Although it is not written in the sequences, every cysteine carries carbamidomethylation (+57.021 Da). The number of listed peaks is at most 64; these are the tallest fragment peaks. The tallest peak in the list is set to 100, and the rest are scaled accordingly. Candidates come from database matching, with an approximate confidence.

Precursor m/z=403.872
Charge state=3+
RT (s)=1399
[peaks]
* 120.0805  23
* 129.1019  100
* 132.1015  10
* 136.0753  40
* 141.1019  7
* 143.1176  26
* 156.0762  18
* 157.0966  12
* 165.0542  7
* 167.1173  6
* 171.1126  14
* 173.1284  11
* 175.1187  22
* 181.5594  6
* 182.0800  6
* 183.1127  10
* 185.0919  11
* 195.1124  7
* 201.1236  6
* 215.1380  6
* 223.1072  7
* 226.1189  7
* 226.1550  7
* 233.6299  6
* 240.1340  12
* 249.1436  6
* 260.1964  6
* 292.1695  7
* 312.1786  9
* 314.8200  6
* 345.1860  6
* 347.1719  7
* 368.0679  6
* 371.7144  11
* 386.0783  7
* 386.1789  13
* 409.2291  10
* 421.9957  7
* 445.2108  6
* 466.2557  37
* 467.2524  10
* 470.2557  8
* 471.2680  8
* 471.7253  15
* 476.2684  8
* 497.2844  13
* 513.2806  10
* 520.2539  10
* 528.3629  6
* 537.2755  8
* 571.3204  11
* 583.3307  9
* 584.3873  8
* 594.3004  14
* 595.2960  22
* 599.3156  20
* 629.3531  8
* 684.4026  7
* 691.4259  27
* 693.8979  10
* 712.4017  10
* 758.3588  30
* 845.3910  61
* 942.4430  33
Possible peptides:
1) VAPPSYEGPHR (near certain, 99%)
Mods: none
Chemical formula: C54H80N16O16
Share of listed intensity explained: 40%
Cleavages seen: 9 of 10
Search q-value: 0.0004
Marked peaks: immonium Y = 136.0753, a(2)+ = 143.1176, b(2)+ = 171.1126, y(1)+ = 175.1187, y(4)++ = 233.6299, y(2)+ = 312.1786, y(8)+++ = 314.8200, y(9)+++ = 347.1719, y(3)+ = 409.2291, int PPSY = 445.2108, y(4)+ = 466.2557, y(8)++ = 471.7253, y(9)++ = 520.2539, y(5)+ = 595.2960, y(6)+ = 758.3588, y(7)+ = 845.3910, y(8)+ = 942.4430

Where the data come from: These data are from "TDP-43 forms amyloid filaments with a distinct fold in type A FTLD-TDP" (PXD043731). Sample: Homo sapiens. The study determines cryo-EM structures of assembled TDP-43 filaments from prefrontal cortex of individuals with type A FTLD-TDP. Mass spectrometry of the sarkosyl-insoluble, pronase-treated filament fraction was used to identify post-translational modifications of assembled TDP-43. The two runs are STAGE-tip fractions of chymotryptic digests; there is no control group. Protease for the digest: chymotrypsin. Data were collected with HCD fragmentation on Orbitrap Eclipse.